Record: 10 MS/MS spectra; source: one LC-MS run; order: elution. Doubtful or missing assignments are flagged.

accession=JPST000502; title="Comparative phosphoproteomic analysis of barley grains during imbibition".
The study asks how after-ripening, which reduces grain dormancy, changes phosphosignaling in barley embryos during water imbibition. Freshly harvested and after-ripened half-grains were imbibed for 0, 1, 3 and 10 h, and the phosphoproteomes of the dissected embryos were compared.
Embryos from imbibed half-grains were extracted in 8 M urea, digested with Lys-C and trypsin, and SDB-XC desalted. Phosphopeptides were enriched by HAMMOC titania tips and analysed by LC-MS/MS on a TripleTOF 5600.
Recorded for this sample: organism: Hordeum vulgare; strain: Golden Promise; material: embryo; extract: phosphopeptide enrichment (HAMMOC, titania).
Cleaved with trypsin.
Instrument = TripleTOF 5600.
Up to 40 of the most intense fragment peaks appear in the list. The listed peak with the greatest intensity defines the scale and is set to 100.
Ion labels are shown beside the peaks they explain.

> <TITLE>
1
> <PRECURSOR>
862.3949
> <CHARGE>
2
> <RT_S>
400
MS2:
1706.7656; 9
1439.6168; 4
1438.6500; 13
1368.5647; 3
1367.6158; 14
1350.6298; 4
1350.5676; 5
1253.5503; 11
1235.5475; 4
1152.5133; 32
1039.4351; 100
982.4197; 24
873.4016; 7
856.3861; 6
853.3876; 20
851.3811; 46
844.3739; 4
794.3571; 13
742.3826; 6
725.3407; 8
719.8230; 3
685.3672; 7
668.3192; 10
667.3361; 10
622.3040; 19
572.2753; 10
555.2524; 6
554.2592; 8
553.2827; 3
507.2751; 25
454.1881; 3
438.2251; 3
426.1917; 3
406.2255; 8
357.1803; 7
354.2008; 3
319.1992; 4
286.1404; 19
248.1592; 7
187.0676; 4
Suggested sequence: no peptide assigned
Neutral mass: 1722.775 Da

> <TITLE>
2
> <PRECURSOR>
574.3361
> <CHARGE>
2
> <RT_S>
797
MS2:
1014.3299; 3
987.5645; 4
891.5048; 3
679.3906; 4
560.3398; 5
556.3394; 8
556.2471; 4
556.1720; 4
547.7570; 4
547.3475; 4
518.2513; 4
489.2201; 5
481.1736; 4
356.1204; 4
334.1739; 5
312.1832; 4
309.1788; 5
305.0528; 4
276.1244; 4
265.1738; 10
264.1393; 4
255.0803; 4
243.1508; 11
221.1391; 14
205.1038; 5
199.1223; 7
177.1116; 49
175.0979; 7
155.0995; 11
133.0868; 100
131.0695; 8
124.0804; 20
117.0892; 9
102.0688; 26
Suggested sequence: unknown
Neutral mass: 1146.658 Da

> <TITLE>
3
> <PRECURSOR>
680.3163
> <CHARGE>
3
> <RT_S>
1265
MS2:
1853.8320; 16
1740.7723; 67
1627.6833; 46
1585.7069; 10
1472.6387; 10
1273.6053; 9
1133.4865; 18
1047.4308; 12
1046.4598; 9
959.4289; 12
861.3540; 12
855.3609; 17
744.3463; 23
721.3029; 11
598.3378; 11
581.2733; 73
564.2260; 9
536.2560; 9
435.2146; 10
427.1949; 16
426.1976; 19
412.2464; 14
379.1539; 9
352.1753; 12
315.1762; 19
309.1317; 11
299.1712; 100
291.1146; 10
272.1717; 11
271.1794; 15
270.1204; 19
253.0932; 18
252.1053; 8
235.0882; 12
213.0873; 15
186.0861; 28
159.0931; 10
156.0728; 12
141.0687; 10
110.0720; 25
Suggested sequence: unidentified
Neutral mass: 2037.927 Da

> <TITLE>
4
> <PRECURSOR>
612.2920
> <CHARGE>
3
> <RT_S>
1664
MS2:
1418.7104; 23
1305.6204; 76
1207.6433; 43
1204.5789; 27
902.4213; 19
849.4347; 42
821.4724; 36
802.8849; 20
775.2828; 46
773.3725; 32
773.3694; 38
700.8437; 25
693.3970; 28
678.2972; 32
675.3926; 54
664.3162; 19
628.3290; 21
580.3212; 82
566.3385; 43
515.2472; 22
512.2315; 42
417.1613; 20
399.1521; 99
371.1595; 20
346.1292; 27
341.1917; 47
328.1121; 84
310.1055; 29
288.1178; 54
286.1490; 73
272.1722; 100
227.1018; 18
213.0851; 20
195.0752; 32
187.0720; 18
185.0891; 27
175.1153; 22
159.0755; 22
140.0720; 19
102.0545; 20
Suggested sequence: no peptide assigned
Neutral mass: 1833.854 Da

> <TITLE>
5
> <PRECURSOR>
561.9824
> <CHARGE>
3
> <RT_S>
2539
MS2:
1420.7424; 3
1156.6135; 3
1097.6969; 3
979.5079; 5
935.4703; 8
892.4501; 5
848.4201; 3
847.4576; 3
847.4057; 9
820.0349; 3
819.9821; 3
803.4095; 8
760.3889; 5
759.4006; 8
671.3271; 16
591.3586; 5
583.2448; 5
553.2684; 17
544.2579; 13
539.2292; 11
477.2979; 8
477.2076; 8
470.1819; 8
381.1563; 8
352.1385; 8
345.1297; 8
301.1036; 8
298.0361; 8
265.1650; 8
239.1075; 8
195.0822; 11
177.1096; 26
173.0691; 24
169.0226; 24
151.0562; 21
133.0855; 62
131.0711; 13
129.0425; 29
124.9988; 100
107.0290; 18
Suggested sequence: unassigned
Neutral mass: 1682.925 Da

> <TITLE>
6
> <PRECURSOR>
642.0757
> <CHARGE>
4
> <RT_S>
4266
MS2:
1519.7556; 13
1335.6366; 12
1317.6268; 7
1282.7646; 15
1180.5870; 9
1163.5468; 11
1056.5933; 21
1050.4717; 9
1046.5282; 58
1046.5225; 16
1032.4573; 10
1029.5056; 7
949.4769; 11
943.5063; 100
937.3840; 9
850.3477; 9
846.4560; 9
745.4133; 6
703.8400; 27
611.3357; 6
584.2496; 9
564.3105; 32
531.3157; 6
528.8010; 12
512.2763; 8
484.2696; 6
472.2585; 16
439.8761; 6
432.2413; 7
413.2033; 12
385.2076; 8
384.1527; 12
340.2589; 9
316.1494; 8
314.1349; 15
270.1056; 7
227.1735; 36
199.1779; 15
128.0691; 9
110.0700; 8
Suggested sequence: no reliable match
Neutral mass: 2564.274 Da
Several fragments fit a peptide of similar m/z: LLLPTDVVVADK, charge 2, m/z 641.89; its peaks: 227.1735 [b2] | 340.2589 [b3] | 531.3157 [y5] | 745.4133 [y7] | 846.4560 [y8] | 943.5063 [y9] | 1056.5933 [y10]

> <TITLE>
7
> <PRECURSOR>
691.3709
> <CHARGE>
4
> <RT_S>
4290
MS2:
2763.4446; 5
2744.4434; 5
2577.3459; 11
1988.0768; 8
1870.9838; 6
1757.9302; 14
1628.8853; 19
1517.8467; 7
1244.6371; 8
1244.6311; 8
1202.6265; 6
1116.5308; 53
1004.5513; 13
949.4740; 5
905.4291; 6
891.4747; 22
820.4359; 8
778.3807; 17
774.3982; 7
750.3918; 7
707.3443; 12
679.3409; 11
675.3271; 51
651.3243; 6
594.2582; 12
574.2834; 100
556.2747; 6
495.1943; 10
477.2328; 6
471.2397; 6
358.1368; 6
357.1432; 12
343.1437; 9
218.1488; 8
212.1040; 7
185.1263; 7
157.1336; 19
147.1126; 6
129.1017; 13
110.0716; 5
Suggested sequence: no reliable match
Neutral mass: 2761.454 Da

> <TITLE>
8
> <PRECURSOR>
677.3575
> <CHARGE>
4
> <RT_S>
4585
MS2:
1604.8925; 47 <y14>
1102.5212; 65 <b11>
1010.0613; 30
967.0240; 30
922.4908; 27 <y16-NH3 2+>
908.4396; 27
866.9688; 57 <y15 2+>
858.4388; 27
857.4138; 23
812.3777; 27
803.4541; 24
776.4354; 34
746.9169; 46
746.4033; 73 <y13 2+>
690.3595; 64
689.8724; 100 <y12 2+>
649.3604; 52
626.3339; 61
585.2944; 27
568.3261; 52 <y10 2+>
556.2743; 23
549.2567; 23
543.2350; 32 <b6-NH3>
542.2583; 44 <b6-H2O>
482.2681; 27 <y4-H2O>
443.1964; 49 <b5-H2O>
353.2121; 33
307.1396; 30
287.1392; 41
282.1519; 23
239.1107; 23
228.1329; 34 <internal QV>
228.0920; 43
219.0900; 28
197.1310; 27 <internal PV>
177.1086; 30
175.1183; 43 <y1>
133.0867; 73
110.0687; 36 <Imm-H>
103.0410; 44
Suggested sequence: GTSSQVQSAQQLIQDSLAAHREPVR
Certainty: highly likely
Competing matches: -
Error: +6.0 ppm
Neutral mass: 2705.401 Da

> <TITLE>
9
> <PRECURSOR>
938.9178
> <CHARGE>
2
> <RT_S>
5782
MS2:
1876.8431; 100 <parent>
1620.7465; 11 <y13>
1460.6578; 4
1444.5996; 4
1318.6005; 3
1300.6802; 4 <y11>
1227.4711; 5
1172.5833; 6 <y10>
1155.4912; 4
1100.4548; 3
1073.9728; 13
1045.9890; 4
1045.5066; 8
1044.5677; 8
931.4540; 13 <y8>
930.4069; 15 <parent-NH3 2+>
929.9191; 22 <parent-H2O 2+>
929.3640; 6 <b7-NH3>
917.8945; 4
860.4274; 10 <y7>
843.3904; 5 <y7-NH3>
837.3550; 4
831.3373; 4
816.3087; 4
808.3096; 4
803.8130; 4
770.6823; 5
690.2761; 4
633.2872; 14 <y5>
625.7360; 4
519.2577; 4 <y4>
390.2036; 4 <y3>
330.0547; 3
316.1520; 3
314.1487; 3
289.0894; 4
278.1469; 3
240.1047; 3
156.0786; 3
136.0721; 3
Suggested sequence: QQC(cam)C(cam)QQLANINEQSR
Certainty: highly likely
Competing matches: -
Error: -5.6 ppm
Neutral mass: 1875.821 Da

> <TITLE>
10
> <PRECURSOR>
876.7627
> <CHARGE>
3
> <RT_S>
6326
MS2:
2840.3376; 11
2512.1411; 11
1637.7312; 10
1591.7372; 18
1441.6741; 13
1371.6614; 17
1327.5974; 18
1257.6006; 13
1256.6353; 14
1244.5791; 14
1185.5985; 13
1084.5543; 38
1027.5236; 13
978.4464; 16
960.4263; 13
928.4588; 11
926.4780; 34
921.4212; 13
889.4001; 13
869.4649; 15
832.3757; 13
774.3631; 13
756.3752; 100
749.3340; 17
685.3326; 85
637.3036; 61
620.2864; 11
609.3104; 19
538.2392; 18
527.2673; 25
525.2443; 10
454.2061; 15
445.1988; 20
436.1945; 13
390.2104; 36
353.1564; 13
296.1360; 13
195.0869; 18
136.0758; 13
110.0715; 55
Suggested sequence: no reliable match
Neutral mass: 2627.266 Da